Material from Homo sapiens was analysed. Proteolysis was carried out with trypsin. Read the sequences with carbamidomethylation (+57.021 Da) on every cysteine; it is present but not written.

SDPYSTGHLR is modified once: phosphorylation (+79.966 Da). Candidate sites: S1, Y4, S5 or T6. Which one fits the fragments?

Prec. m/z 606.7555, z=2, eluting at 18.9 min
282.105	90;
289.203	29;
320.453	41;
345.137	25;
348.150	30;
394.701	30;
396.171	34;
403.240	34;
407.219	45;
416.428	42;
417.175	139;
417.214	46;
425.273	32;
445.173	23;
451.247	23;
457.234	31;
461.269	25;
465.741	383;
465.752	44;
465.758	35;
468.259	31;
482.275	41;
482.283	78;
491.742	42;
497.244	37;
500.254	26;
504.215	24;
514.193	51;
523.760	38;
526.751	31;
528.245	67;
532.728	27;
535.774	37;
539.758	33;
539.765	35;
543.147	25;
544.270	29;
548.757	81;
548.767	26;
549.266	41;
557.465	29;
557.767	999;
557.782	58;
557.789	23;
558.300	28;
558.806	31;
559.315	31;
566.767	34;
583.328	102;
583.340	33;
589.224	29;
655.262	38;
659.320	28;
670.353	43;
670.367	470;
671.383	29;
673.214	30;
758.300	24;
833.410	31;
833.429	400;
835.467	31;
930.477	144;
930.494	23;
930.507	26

The modification lies on S1, hence S(+79.97)DPYSTGHLR. y8²⁺ at 465.741, y7 at 833.429 and y8 at 930.477 will fit S1 but will not fit Y4. What is seen for y8²⁺ at 465.741, y6 at 670.367 and y7 at 833.429 fits S1 and does not fit S5. The observation of y8²⁺ at 465.741, y6 at 670.367 and y7 at 833.429 is consistent with S1 and inconsistent with T6.

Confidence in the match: firm
Annotated peaks:
b3-H3PO4 282.11
y7²⁺ 417.21
b4-H3PO4 445.17
y8-NH3²⁺ 457.23
y8²⁺ 465.74
y4 482.28
b4 543.15
p-H3PO4²⁺ 557.77
y5 583.33
y6 670.37
y7 833.43
y8 930.48